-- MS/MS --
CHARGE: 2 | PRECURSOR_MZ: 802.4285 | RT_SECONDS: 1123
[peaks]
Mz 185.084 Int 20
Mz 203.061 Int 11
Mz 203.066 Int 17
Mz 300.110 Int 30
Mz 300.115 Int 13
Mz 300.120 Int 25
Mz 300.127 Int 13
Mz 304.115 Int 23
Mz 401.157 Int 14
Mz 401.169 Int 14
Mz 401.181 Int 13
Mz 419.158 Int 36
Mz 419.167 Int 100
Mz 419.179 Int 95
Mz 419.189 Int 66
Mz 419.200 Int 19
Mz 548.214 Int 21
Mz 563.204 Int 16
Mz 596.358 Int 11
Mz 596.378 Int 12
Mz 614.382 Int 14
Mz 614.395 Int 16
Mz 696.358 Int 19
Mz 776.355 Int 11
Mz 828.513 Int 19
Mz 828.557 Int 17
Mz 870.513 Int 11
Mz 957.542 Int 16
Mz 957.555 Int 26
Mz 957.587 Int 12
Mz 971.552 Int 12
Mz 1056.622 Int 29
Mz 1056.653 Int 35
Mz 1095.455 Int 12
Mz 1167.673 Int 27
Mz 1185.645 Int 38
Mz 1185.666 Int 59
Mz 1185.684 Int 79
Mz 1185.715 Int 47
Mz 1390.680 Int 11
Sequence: LTGKTITLEVEPSDT - high, 90%
Modifications: none | Formula: C69H118N16O27 | Calculated mass: 1602.8352 Da | Mass error: +4.5 ppm | Neutral mass: 1602.842 Da | Residues whose order the peaks leave open: L1-I6, T7-L8, P12-T15
Peak identities:
300.115 PSD internal
304.115 y3-18
401.169 y4-18
419.179 y4
548.214 y5
596.378 b6-18
614.382 b6
828.513 b8
957.555 b9
1056.622 b10
1185.666 b11

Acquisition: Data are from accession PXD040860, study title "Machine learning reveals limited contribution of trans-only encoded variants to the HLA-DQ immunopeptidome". The sample under study is from Homo sapiens. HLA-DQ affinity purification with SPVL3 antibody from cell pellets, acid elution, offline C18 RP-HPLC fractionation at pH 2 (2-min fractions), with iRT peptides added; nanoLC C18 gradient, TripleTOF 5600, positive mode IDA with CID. Conditions of this sample: run type: fraction series; strain: IHW09031; material: HLA-homozygous B lymphoblastoid cells; medium: RPMI with 15% fetal bovine serum and sodium pyruvate; extract: HLA-DQ-bound peptides (SPVL3 antibody affinity eluate); fraction: RP-HPLC fraction 20. Protease treatment was omitted before the peptides were measured. Measured on TripleTOF 5600.